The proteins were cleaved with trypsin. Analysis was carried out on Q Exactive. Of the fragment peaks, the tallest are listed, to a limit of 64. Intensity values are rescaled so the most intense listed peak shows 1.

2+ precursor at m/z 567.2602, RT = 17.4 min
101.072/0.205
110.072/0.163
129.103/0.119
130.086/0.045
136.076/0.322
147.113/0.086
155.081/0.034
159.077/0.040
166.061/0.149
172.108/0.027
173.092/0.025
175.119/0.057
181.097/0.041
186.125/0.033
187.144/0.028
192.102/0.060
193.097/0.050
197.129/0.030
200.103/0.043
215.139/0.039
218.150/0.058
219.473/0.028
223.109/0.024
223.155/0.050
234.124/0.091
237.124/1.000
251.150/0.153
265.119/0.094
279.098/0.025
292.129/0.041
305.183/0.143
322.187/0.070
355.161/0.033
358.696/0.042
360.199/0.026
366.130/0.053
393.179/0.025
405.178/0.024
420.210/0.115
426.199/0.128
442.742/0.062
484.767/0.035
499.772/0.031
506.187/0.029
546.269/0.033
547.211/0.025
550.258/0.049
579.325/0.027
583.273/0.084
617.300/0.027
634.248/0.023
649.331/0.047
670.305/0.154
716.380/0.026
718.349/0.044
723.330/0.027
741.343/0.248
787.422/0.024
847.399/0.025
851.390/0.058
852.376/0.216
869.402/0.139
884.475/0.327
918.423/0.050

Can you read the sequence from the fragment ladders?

The precursor ion at m/z 567.2602 carries charge 2+, so its neutral mass is 1132.506 Da.

We read the y series from the C-terminus, starting from water plus a proton (19.018):
y1 147.113: +128.095 = K
y2 218.150: +71.037 = A
y3 305.183: +87.033 = S
y4 420.210: +115.027 = D
y5 583.273: +163.063 = Y
y6 670.305: +87.032 = S
y7 741.343: +71.038 = A
y8 869.402: +128.059 = Q
Step from the final y ion to the whole peptide (MH+): 264.11 = a gap (could be T + Y, in either order)

b series, read from the N-terminus, beginning at a proton (1.007):
b2 265.119: +264.112 = a gap (could be T + Y, in either order)
b3 393.179: +128.060 = Q

Combined: <264.112>QASYDSAK. These steps give only the mass of each gap.

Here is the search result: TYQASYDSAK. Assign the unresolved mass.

TY weighs 264.111, for the gap of 264.112.
Peptide mass: 1132.504 Da (calculated).

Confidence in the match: firm, 99%
Peak assignments: Imm-Q 101.072 | y1-H2O 129.103 | y1-NH3 130.086 | Imm-Y 136.076 | y1 147.113 | int(AS) 159.077 | int(QA-CO) 172.108 | int(QA) 200.103 | y2 218.150 | a2 237.124 | b2 265.119 | int(YD) 279.098 | int(YQ) 292.129 | y3 305.183 | int(SYD) 366.130 | b3 393.179 | y4 420.210 | y8-H2O²⁺ 426.199 | y5 583.273 | y6 670.305 | y7-H2O 723.330 | y7 741.343 | y8-H2O 851.390 | y8-NH3 852.376 | y8 869.402